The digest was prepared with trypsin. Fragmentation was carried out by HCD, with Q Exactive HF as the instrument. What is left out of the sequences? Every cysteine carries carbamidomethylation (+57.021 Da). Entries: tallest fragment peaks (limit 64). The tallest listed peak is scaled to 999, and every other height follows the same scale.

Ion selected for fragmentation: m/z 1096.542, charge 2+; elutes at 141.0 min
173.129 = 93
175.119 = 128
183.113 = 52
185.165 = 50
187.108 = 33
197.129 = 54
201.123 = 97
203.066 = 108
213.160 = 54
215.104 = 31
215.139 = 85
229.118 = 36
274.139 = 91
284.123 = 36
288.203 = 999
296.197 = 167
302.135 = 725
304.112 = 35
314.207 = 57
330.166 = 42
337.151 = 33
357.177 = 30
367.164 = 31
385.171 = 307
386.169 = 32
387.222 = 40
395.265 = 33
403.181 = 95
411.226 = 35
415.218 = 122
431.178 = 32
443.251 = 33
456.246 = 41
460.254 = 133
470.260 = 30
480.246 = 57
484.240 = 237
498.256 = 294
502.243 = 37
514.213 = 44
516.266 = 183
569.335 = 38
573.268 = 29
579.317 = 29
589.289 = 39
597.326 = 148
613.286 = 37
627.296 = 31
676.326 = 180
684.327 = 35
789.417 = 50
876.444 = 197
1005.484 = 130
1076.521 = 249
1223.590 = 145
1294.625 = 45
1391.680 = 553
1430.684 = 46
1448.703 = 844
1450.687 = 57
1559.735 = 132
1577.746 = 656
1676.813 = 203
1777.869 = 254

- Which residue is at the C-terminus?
  Arginine [R].

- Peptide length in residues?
  21 amino acid residues.

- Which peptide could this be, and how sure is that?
  SDVITVEGPAFAESISEGDIR
How sure: confident, 99%

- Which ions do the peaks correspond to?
  173.129 [internal TV-CO] | 175.119 [y1] | 183.113 [internal TV-H2O] | 185.165 [internal VI-CO] | 187.108 [internal DV-CO] | 197.129 [internal IT-H2O] | 201.123 [internal TV] | 203.066 [b2] | 213.160 [internal VI] | 215.104 [internal DV] | 215.139 [internal IT] | 229.118 [internal VE] | 274.139 [a3] | 284.123 [b3-H2O] | 288.203 [y2] | 296.197 [internal VIT-H2O] | 302.135 [b3] | 314.207 [internal VIT] | 330.166 [internal TVE] | 387.222 [a4] | 415.218 [b4] | 443.251 [internal ITVE] | 460.254 [y4] | 498.256 [b5-H2O] | 516.266 [b5] | 589.289 [y5] | 597.326 [b6-H2O] | 676.326 [y6] | 789.417 [y7] | 876.444 [y8] | 1005.484 [y9] | 1076.521 [y10] | 1223.590 [y11] | 1294.625 [y12] | 1391.680 [y13] | 1430.684 [y14-H2O] | 1448.703 [y14] | 1559.735 [y15-H2O] | 1577.746 [y15] | 1676.813 [y16] | 1777.869 [y17]

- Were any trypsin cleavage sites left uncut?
  Zero missed sites.